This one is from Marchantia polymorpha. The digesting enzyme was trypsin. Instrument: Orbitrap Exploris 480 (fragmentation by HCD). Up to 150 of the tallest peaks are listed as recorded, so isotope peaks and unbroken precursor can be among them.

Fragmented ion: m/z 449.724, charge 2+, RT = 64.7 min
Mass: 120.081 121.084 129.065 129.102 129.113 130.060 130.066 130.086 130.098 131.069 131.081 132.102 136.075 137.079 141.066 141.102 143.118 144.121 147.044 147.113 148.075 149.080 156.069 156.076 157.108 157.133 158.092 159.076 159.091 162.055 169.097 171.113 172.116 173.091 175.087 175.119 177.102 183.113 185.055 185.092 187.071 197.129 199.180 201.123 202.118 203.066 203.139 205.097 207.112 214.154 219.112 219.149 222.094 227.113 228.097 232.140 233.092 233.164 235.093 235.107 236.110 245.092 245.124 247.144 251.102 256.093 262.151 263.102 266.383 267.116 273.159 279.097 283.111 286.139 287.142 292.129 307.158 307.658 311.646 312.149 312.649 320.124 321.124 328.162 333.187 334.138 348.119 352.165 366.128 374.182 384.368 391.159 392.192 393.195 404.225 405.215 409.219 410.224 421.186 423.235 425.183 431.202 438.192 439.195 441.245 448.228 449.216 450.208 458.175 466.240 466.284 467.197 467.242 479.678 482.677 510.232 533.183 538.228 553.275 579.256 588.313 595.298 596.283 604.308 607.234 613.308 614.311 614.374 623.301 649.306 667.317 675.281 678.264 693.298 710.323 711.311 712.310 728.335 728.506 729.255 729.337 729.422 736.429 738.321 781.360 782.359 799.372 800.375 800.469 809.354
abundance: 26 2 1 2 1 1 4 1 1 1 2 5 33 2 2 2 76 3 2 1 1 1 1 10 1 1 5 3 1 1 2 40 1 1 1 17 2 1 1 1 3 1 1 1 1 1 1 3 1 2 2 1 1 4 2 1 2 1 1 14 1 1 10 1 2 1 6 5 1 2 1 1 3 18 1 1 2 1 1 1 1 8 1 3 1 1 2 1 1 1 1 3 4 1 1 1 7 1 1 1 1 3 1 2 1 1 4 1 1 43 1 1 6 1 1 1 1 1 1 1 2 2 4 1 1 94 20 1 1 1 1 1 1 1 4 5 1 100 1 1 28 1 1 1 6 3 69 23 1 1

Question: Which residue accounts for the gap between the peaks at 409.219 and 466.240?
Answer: A residue mass of 57.021, that of glycine (G), matches the observed gap of 57.021.

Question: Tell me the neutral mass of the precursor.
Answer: 897.433 Da, where the mass equals 2 times (m/z − 1.00728).

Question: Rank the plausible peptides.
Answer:
- VADFGFSR	99%

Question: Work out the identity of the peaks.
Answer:
- F immonium, 120.081
- F immonium isotope, 121.084
- R immonium, 129.113
- a2, 143.118
- a2 isotope, 144.121
- y1-18, 157.108
- y1-17, 158.092
- int. AD-28, 159.076
- b2, 171.113
- b2 isotope, 172.116
- y1, 175.119
- int. FG-28, 177.102
- int. AD, 187.071
- int. FG, 205.097
- int. FS-28, 207.112
- int. FS, 235.107
- int. FS isotope, 236.110
- y2-17, 245.124
- y2, 262.151
- int. DF, 263.102
- b3, 286.139
- b3 isotope, 287.142
- int. GFS, 292.129
- y5^2+, 307.158
- y5^2+ isotope, 307.658
- int. DFG, 320.124
- int. DFG isotope, 321.124
- int. ADF, 334.138
- int. FGF, 352.165
- int. ADFG, 391.159
- y3-17, 392.192
- y3-17 isotope, 393.195
- y3, 409.219
- y3 isotope, 410.224
- int. FGFS, 439.195
- y4-18, 448.228
- y4, 466.240
- y4 isotope, 467.242
- y5-18, 595.298
- y5-17, 596.283
- y5, 613.308
- y5 isotope, 614.311
- y6-18, 710.323
- y6-17, 711.311
- y6-17 isotope, 712.310
- y6, 728.335
- y6 isotope, 729.337
- y7-18, 781.360
- y7-18 isotope, 782.359
- y7, 799.372
- y7 isotope, 800.375

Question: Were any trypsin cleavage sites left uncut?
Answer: No missed sites.

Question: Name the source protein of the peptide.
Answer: non-specific serine/threonine protein kinase (AXG93_4012s1270, A0A176VN33), residues 399 to 406; it is shared, with other genes numbering 1.

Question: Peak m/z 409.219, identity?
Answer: Ion y3 is the peak at m/z 409.219: the last 3 residues (FSR), charge 1+.

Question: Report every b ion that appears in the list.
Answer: b2 and b3.